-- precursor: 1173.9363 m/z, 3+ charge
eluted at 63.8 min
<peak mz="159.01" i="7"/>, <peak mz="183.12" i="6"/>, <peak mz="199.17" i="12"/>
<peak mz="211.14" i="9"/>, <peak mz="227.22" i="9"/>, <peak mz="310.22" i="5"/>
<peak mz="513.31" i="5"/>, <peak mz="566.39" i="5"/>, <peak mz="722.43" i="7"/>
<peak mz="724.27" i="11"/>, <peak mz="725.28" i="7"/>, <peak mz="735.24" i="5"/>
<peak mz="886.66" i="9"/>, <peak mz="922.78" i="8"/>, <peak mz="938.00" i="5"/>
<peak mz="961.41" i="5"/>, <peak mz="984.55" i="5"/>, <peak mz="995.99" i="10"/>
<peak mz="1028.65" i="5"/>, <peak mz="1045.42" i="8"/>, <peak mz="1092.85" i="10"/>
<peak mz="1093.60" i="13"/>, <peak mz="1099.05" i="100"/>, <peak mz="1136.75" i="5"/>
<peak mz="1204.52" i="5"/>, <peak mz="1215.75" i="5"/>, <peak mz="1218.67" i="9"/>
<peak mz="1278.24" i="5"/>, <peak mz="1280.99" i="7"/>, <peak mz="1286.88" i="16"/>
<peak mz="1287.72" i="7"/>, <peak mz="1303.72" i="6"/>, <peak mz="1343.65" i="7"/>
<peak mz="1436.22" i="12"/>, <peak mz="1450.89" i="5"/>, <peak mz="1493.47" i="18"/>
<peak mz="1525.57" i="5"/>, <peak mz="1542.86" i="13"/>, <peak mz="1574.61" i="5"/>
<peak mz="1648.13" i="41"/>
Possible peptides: {"IIPIVNGQIHSVC(+57.02)SETPSHFVQDLLTMEQVK": "fairly high, 90%"}
Modifications: carbamidomethylation on C13
Molecular formula: C155H251N41O48S2
Calculated mass: 3518.7902 Da
Backbone bonds with an ion: 11 of 30
Protein match: Peroxisomal biogenesis factor 3 (PEX3, P56589)
Residues the ladder does not order: P3-I4, V5-Q8, H10-C13, S14-T16, P17-H19, Q22-D23, T26-K31
Identified fragments:
<peak mz="159.01" i="7"/> [?], <peak mz="183.12" i="6"/> [?], <peak mz="199.17" i="12"/> [a2]
<peak mz="211.14" i="9"/> [?], <peak mz="227.22" i="9"/> [b2], <peak mz="310.22" i="5"/> [?]
<peak mz="513.31" i="5"/> [?], <peak mz="566.39" i="5"/> [?], <peak mz="722.43" i="7"/> [?]
<peak mz="724.27" i="11"/> [?], <peak mz="725.28" i="7"/> [?], <peak mz="735.24" i="5"/> [y6]
<peak mz="886.66" i="9"/> [y15++], <peak mz="922.78" i="8"/> [?], <peak mz="938.00" i="5"/> [?]
<peak mz="961.41" i="5"/> [y8], <peak mz="984.55" i="5"/> [?], <peak mz="995.99" i="10"/> [?]
<peak mz="1028.65" i="5"/> [y27+++], <peak mz="1045.42" i="8"/> [y18++], <peak mz="1092.85" i="10"/> [?]
<peak mz="1093.60" i="13"/> [?], <peak mz="1099.05" i="100"/> [?], <peak mz="1136.75" i="5"/> [?]
<peak mz="1204.52" i="5"/> [y10], <peak mz="1215.75" i="5"/> [?], <peak mz="1218.67" i="9"/> [?]
<peak mz="1278.24" i="5"/> [?], <peak mz="1280.99" i="7"/> [?], <peak mz="1286.88" i="16"/> [y22++]
<peak mz="1287.72" i="7"/> [?], <peak mz="1303.72" i="6"/> [y11], <peak mz="1343.65" i="7"/> [y23++]
<peak mz="1436.22" i="12"/> [?], <peak mz="1450.89" i="5"/> [y12], <peak mz="1493.47" i="18"/> [?]
<peak mz="1525.57" i="5"/> [?], <peak mz="1542.86" i="13"/> [?], <peak mz="1574.61" i="5"/> [?]
<peak mz="1648.13" i="41"/> [?]

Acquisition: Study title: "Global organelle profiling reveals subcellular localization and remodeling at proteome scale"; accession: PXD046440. The study's record names Homo sapiens and Human coronavirus OC43. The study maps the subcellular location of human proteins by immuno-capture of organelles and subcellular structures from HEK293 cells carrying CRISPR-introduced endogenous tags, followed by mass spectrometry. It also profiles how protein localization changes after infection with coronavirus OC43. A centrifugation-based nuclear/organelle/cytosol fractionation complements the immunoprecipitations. Sample details: strain: HEK293; material: cells. Enzyme: trypsin. Mass spectrometer: Orbitrap Fusion Lumos. Fragmentation method: HCD. The fragment scans are low resolution (about ±0.5 m/z).